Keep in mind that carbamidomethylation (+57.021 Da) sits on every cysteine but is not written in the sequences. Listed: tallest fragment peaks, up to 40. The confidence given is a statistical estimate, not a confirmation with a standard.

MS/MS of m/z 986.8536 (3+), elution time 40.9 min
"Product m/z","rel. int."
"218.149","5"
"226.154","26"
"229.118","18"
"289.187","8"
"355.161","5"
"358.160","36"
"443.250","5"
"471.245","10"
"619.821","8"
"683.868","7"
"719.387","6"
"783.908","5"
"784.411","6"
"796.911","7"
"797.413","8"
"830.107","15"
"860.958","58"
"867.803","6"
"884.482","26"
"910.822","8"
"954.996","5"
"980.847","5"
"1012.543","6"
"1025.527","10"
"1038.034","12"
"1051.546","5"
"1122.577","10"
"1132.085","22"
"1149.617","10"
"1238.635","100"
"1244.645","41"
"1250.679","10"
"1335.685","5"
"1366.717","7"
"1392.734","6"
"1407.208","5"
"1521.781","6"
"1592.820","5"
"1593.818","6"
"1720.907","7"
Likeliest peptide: VEELPKPQEVKDEAKPEQPANIAEAAK
How sure: very strong
Other candidates: none found
Calculated monoisotopic mass: 2957.5346 Da
Mass error: +1.5 ppm
Share of listed intensity explained: 88%
Bond coverage: 14 of 26
Precursor neutral mass: 2957.539 Da
Peak annotations: 218.149 [y2]; 226.154 [int PK]; 229.118 [b2]; 289.187 [y3]; 355.161 [int PQE]; 358.160 [b3]; 443.250 [a4]; 471.245 [b4]; 619.821 [y12++]; 683.868 [y13++]; 719.387 [y14++]; 783.908 [y15++]; 784.411 [y15++ isotope]; 796.911 [b14++]; 797.413 [b14++ isotope]; 860.958 [b15++]; 867.803 [y24+++]; 884.482 [y9]; 954.996 [y18++]; 980.847 [p-H2O+++]; 1012.543 [y10]; 1038.034 [b18++]; 1132.085 [y21++]; 1149.617 [b10]; 1238.635 [y12]; 1244.645 [y23++]; 1335.685 [b24++]; 1392.734 [b12]; 1521.781 [b13]; 1592.820 [b14]; 1593.818 [b14 isotope]; 1720.907 [b15]

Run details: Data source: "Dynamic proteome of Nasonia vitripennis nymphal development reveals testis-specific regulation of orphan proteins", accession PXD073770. This sample is of Nasonia vitripennis origin. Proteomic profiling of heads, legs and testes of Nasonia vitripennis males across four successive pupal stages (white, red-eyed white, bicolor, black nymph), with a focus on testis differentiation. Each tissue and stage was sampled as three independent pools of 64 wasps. Digestion was done with trypsin. Source instrument: Q Exactive HF.